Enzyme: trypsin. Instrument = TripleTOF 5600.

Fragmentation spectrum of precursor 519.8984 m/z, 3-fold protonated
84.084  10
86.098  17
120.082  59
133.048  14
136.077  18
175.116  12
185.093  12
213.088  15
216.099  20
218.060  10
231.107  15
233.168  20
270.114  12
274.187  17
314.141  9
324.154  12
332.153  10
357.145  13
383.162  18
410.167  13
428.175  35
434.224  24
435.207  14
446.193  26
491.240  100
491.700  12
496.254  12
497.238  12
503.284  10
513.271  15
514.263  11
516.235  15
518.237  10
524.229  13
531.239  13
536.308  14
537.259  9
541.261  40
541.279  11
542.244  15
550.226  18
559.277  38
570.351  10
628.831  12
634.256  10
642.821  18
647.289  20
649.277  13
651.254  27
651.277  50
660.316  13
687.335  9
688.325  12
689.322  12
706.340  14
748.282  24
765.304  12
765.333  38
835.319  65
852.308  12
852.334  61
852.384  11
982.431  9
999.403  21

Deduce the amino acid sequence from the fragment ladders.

Neutral precursor mass: 1556.673 Da, from m/z 519.8984 at charge 3+.

The y ladder begins at 19.018 (water plus a proton) and is read from the C-terminus:
y1 175.116: +156.098 = R
y2 274.187: +99.071 = V
y3 434.224: +160.037 = C(+57.02)
y4 491.240: +57.016 = G
y5 651.277: +160.037 = C(+57.02)
y6 765.304: +114.027 = N
y7 852.334: +87.030 = S
y8 999.403: +147.069 = F
Beyond the last y ion, up to the whole peptide (MH+): 558.28 = residues left unassigned

b ladder, starting at 1.007 for a proton, read from the N-terminus:
b? 446.193: +445.186 = residues left unassigned
b? 559.277: +113.084 = L/I
b? 706.340: +147.063 = F

The steps fix [445.186 Da]LFSNC(+57.02)GC(+57.02)VR, where a mass stands for residues that they leave open. L stands for leucine or isoleucine, which have the same mass.

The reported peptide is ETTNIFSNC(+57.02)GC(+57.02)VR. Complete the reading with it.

- ETTN: calculated 445.181, observed 445.186
Calculated mass 1556.671 Da; observed 1556.673 Da.

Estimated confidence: firm
Ion assignments: 491.24 -> y4; 835.32 -> y7-NH3; 852.33 -> y7; 120.08 -> immonium F; 651.28 -> y5; 541.26 -> b5-H2O; 559.28 -> b5; 428.18 -> b4-H2O; 446.19 -> b4; 434.22 -> y3; 748.28 -> y6-NH3; 999.40 -> y8; 216.10 -> internal-TN; 383.16 -> y6^2; 86.10 -> immonium L/I; 274.19 -> y2; 213.09 -> b2-H2O; 542.24 -> b5-NH3; 706.34 -> b6; 491.70 -> y8-NH3^2; 689.32 -> b6-NH3; 175.12 -> y1; 688.33 -> b6-H2O; 765.30 -> y6; 218.06 -> internal-C(+57.02)G; 634.26 -> y5-NH3; 314.14 -> b3-H2O